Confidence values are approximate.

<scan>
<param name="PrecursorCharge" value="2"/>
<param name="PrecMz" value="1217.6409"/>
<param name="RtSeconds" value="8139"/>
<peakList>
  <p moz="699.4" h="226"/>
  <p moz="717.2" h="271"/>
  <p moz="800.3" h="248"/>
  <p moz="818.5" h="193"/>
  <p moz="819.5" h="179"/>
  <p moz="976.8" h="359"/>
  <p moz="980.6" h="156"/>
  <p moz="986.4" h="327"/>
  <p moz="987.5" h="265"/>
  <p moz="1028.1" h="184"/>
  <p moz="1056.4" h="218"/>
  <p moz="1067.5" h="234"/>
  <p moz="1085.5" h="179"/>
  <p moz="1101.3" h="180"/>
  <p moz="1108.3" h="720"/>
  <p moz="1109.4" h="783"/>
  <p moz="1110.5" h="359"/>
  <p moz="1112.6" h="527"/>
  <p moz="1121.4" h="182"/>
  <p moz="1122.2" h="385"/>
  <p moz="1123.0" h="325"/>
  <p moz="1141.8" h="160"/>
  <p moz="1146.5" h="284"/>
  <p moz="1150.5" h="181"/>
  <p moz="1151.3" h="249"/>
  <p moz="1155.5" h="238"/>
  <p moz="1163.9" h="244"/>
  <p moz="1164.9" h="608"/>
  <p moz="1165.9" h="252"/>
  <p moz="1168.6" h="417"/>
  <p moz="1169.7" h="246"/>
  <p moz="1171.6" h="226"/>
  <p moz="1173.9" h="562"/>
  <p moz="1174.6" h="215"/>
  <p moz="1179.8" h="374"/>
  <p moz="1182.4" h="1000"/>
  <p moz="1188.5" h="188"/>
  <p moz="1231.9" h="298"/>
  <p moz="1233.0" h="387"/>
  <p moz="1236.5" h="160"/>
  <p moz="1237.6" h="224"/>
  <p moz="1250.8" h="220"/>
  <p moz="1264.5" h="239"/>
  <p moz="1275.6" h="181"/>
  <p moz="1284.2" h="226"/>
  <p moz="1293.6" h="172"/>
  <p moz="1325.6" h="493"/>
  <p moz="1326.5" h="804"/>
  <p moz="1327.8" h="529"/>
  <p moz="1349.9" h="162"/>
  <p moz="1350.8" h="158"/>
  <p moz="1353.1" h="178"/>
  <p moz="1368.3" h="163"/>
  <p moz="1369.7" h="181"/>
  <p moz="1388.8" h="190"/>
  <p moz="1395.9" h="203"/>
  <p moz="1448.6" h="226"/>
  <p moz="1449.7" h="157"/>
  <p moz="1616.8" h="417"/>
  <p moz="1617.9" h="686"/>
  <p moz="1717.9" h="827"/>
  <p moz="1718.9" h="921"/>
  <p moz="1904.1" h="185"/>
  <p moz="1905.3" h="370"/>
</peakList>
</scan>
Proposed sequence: DSSQISVTPGIIGLSVAMTITGISS
Posterior probability: 90%
Modified residues: none | Molecular formula: C104H180N26O38S | Monoisotopic mass: 2433.2673 Da | Intensity explained: 23% | Backbone bonds with an ion: 6 of 24 | Protein: Aspartic proteinase sxa1 (sxa1, P32834) | Residues: 198-222 | Organism: Schizosaccharomyces pombe | Measured neutral mass: 2433.267 Da
Assignments:
ion	m/z
y18+ 13C	1718.9
y18+	1717.9
y17+	1616.8
y12+	1179.8
b7+	717.2
b8-H2O+	800.3
b11-H2O+	1067.5
b7-H2O+	699.4
b13-H2O+	1237.6
b8+	818.5
y20+	1904.1
b11+	1085.5
y14+	1349.9
y13+	1236.5
y14+ 13C	1350.8

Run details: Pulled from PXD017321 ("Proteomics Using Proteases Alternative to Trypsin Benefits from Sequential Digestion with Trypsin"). In terms of species, the sample is from Schizosaccharomyces pombe OY26. Sample conditions: strain: oy26; material: whole cell lysate; extract: in-gel digest with AspN. Proteins were digested with Asp-N. Precursors were fragmented using CID; instrument: LTQ Orbitrap Elite. Fragment tolerance: 0.5 m/z.